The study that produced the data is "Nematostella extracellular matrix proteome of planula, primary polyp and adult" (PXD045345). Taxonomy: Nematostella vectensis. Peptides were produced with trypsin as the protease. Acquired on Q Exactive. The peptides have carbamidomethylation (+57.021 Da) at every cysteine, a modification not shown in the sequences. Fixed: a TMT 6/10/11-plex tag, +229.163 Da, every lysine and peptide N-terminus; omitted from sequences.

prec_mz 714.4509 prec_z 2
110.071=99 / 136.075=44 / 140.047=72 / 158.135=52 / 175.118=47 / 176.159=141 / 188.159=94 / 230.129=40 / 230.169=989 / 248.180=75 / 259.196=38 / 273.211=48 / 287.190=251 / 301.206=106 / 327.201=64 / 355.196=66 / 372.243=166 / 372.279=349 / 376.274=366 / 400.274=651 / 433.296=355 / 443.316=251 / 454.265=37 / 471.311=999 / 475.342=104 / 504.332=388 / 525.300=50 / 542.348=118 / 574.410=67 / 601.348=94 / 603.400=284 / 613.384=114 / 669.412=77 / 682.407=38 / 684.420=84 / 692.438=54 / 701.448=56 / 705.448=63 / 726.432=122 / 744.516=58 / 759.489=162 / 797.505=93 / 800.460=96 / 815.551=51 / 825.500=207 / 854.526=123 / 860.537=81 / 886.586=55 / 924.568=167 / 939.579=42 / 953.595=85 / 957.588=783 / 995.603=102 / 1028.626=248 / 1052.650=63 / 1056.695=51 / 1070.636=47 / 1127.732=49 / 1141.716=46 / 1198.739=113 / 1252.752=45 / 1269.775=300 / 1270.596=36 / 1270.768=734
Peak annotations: y1 (376.274), y2 (433.296), y3 (504.332), y4 (603.400), y6 (759.489), y7 (860.537), y8 (957.588), y9 (1028.626), y10 (1141.716), b1 (287.190), b2 (400.274), b3 (471.311), b5 (669.412), b6 (726.432), b7 (825.500), b8 (924.568), b9 (995.603), y8-H2O (939.579), a1 (259.196), a2 (372.279), a3 (443.316), a7 (797.505), prec-H2O 2+ (705.448), internal GVVA (327.201), internal PTGV (355.196), internal PTGVV (454.265), internal PTGVVA (525.300), tag ion (230.169)
Proposed peptides:
  GLAPTGVVAGK (99%)
Chemical formula: C59[13C]8H116N14[15N]2O17; Calculated monoisotopic mass: 1426.8913 Da; Precursor mass error: -2.9 ppm; Share of listed intensity explained: 67%; Cleavages seen: 10 of 10; Taxon: Nematostella vectensis; Observed mass: 1426.887 Da; Specificity: one end was not made by the enzyme; Stretches of unproven order: none